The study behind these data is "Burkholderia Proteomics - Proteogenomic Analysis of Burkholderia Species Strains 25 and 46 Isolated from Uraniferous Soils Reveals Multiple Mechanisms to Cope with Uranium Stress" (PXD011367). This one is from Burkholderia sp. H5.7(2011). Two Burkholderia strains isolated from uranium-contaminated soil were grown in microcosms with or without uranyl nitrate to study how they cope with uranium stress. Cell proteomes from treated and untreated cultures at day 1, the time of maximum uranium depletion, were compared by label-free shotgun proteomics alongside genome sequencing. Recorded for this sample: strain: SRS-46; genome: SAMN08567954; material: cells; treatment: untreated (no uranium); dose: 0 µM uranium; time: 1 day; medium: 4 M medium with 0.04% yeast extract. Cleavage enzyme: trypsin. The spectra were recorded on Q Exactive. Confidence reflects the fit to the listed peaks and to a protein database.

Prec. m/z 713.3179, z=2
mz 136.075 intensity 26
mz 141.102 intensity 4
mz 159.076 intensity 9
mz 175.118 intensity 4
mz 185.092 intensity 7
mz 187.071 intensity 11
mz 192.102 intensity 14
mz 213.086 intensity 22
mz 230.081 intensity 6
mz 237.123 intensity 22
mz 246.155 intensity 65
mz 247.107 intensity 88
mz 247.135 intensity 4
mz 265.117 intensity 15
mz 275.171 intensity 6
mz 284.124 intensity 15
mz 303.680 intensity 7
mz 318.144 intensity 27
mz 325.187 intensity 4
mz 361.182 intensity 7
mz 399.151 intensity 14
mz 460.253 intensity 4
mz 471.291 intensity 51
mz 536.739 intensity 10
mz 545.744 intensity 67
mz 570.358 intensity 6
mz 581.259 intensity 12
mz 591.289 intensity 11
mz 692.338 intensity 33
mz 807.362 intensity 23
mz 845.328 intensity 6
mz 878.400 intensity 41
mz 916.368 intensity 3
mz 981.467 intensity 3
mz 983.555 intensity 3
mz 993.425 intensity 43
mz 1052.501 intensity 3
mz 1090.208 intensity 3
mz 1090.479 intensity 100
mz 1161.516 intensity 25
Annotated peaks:
y1 +R: 175.118
y2 +A: 246.155
y3 +D: 361.182
y4 +V: 460.253
y5 +M: 591.289
y6 +T: 692.338
y7 +D: 807.362
y8 +A: 878.400
y9 +D: 993.425
y10 +P: 1090.479
y10++: 545.744
y11 +A: 1161.516
y11++: 581.259
b2 +YT: 265.117
y10-H2O++: 536.739
b2-H2O: 247.107
b3-H2O: 318.144
a2: 237.123
int DA-CO: 159.076
int PD-CO: 185.092
int DA: 187.071
int PD: 213.086
int APD: 284.124
int PDAD: 399.151
Y immonium: 136.075
Sequences that fit: {"YTAPDADTMVDAR": "99%"}
Modified residues: none
Intensity explained: 85%
Neutral mass: 1424.621 Da
Order not shown by the fragments: Y1-T2